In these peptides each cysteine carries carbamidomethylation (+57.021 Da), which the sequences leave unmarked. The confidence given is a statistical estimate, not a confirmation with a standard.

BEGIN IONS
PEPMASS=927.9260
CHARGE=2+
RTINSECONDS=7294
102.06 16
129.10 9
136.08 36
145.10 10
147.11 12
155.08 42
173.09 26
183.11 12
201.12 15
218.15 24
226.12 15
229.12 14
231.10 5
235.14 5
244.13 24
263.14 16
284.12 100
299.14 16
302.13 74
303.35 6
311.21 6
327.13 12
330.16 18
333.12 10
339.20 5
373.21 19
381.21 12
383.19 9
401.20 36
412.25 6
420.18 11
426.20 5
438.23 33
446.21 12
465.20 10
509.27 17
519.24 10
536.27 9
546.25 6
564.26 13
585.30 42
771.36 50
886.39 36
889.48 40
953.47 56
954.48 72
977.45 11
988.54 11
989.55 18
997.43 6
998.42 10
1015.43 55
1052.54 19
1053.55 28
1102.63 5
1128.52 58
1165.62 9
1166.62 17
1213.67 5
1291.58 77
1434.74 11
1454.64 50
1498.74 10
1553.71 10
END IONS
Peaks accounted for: y1 +K 147.11; y2 +A 218.15; y3 +Y 381.21; y4 +G 438.23; y5 +F 585.30; y7 +GE 771.36; y8 +D 886.39; y9 +E 1015.43; y10 +L 1128.52; y11 +Y 1291.58; y12 +Y 1454.64; y13 +V 1553.71; b2 +AT 173.09; b3 +E 302.13; b4 +V 401.20; b5 +Y 564.26; y1-H2O 129.10; y2-NH3 201.12; y9-H2O 997.43; b2-H2O 155.08; b3-H2O 284.12; b4-H2O 383.19; b5-H2O 546.25; a2 145.10; a4 373.21; a5 536.27; internal EV 229.12; internal TE 231.10; internal VY-CO 235.14; internal VY 263.14; internal YY-CO 299.14; internal YY 327.13; internal TEV 330.16; internal VYY 426.20; immonium E 102.06; immonium Y 136.08
Candidate peptides:
#1 ATEVYYLEDGEFGYAK [99%]
PTMs: none
Calculated monoisotopic mass: 1853.8360 Da
Precursor error: +0.8 ppm
Explained intensity: 68%
Measured neutral mass: 1853.837 Da
Order not shown by the fragments: A1-T2, G10-E11

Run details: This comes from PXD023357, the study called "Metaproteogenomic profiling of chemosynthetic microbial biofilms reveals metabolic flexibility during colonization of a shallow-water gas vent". Sample details: organism: microbial mat metagenome (Epsilon- and Gammaproteobacteria); material: filamentous microbial biofilm; setting: shallow-water marine gas vent, about 3 m depth; extract: total protein, Laemmli buffer and urea, in-gel trypsin digest; method: label-free nanoLC-MS/MS, C18, Q Exactive HF, data-dependent acquisition. Peptides were produced with trypsin as the protease.